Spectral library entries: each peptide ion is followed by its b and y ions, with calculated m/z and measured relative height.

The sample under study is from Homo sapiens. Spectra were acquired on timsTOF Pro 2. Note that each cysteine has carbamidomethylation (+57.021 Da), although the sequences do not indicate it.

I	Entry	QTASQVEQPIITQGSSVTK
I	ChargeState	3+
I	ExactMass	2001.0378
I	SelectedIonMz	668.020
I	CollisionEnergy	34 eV
920.505 <999> y9
615.310 <877> b6
807.421 <548> y8
744.352 <539> b7
248.160 <376> y2
460.756 <353> y9(2+)
578.314 <340> y6
517.298 <315> y10(2+)
516.241 <310> b5
521.293 <294> y5
872.411 <260> b8
434.261 <227> y4
1130.642 <227> y11
706.373 <206> y7
1033.589 <181> y10
851.455 <174> y16(2+)
1082.548 <154> b10
565.824 <100> y11(2+)

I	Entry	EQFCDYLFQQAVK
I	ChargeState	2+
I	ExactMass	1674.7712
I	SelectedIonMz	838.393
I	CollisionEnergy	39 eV
680.234 <999> b5
720.404 <842> y6
833.488 <805> y7
1111.578 <745> y9
405.177 <686> b3
445.277 <679> y4
573.336 <611> y5
1271.609 <462> y10
1103.450 <343> b8
996.551 <164> y8

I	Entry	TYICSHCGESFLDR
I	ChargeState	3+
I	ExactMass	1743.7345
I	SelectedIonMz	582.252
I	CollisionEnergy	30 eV
740.819 <999> y12(2+)
822.351 <640> y13(2+)
492.216 <602> y8(2+)
983.425 <554> y8
684.277 <408> y11(2+)
560.746 <389> y9(2+)
823.394 <385> y7
766.373 <374> y6
637.330 <299> y5
1207.516 <270> y10
290.146 <236> y2
604.262 <157> y10(2+)

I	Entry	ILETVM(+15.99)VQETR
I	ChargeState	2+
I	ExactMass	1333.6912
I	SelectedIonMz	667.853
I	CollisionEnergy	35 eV
779.372 <999> y6
533.268 <537> y4
356.218 <531> b3
227.175 <491> b2
405.209 <473> y3
878.440 <412> y7
632.336 <386> y5
703.370 <375> b6
979.488 <288> y8
1221.614 <285> y10
1108.530 <279> y9
276.167 <244> y2
457.266 <238> b4
556.334 <235> b5
1059.539 <212> b9

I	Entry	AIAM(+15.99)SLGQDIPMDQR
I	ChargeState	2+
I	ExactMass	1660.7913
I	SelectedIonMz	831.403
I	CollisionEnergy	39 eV
646.298 <999> y5
1172.573 <412> y10
788.397 <264> b8
603.317 <251> b6
303.178 <232> y2
256.166 <228> b3
660.339 <190> b7
1259.605 <190> y11
874.409 <150> y7
1016.508 <114> b10
1059.489 <114> y9
403.201 <61> b4

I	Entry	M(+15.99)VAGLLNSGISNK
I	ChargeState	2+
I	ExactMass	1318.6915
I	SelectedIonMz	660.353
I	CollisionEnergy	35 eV
247.111 <999> b2
375.170 <853> b4
488.254 <806> b5
715.381 <713> b7
1002.558 <713> y10
348.188 <697> y3
832.452 <656> y8
945.536 <557> y9
318.148 <541> b3
518.293 <453> y5
972.518 <448> b10
1059.550 <375> b11
719.368 <302> y7
605.325 <291> y6
1073.595 <62> y11

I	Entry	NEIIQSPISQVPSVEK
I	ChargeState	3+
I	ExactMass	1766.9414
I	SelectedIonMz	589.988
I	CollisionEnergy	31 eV
585.822 <999> y11(2+)
559.309 <845> y5
706.393 <577> y13(2+)
357.177 <564> b3
542.306 <539> y10(2+)
782.404 <518> b7
762.935 <466> y14(2+)
685.352 <462> b6
873.468 <462> y8
470.261 <456> b4
786.436 <429> y7
658.377 <379> y6
462.256 <367> y4
895.488 <296> b8
244.093 <287> b2
598.320 <250> b5
1170.636 <240> y11
982.520 <176> b9
1083.604 <176> y10
1209.647 <170> b11

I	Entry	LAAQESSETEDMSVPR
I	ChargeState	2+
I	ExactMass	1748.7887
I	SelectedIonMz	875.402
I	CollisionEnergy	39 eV
458.272 <999> y4
513.267 <931> b5
833.382 <825> y7
272.172 <694> y2
384.224 <694> b4
600.299 <677> b6
1366.579 <550> y12
704.340 <525> y6
371.240 <508> y3
1565.675 <504> y14
934.430 <491> y8
1063.472 <491> y9
1046.464 <461> b10
917.421 <444> b9
687.331 <432> b7
589.313 <415> y5
1161.491 <394> b11
816.373 <385> b8
1237.536 <368> y11
1150.505 <195> y10

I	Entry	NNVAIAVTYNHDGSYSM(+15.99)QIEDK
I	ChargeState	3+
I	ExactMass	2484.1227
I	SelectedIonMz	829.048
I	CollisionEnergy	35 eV
328.162 <999> b3
399.199 <813> b4
1079.491 <576> y19(2+)
987.431 <557> y17(2+)
951.912 <505> y16(2+)
1043.973 <473> y18(2+)
512.283 <457> b5
583.320 <412> b6
902.378 <353> y15(2+)
632.325 <316> y5
391.182 <267> y3
504.266 <223> y4
229.093 <208> b2
1047.981 <192> b19(2+)
1129.026 <192> y20(2+)
682.388 <189> b7
851.854 <188> y14(2+)
770.323 <185> y13(2+)
991.439 <168> b18(2+)
1029.456 <164> y8
779.360 <152> y6
783.436 <135> b8
866.392 <121> y7
262.140 <104> y2
1288.536 <91> y11
1425.595 <55> y12
927.410 <42> b17(2+)

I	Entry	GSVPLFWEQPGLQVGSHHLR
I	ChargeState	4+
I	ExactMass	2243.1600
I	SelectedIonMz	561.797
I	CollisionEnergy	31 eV
403.225 <999> y7(2+)
600.833 <870> y11(2+)
552.307 <839> y10(2+)
601.334 <799> b6
664.863 <773> y12(2+)
649.353 <661> y5
805.443 <653> y7
729.384 <644> y13(2+)
706.374 <586> y6
425.262 <528> y3
1046.585 <444> y9
916.456 <298> b8

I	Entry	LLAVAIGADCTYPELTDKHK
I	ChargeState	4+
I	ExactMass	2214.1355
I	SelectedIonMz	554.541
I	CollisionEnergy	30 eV
484.264 <999> y8(2+)
565.796 <759> y9(2+)
753.848 <714> y12(2+)
696.335 <686> y11(2+)
628.341 <654> y5
817.878 <640> y14(2+)
298.213 <621> b3
616.320 <617> y10(2+)
1130.584 <589> y9
789.367 <561> y13(2+)
870.468 <534> y7
967.521 <290> y8
468.318 <267> b5
638.424 <147> b7

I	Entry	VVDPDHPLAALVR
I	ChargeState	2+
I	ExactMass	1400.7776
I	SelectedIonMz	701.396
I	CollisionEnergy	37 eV
739.482 <999> y7
876.541 <339> y8
314.171 <309> b3
663.310 <305> b6
1015.521 <230> b10
526.251 <219> b5
642.430 <213> y6
1088.621 <202> y10
1203.648 <133> y11
529.346 <105> y5
991.568 <94> y9

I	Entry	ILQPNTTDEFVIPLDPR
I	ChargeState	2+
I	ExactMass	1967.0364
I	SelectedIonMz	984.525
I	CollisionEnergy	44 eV
597.336 <999> y5
272.172 <588> y2
355.234 <572> b3
387.199 <496> y3
1371.715 <440> b12
1613.817 <361> y14
710.420 <339> y6
1085.599 <332> y9
809.488 <319> y7
667.377 <197> b6
1258.631 <194> b11

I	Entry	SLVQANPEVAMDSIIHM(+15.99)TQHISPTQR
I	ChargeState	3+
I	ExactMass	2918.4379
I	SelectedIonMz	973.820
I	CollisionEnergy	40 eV
832.930 <999> y14(2+)
300.192 <858> b3
201.123 <854> b2
1246.605 <722> y22(2+)
1211.086 <660> y21(2+)
1154.065 <572> y20(2+)
428.250 <563> b4
613.330 <550> b6
501.278 <546> y4
991.483 <533> y17(2+)
676.330 <528> y11(2+)
1041.017 <453> y18(2+)
926.950 <418> b17(2+)
1140.572 <405> b11
1310.634 <405> y23(2+)
588.310 <383> y5
1009.531 <357> b10
838.453 <317> y7
499.287 <154> b5
938.494 <92> b9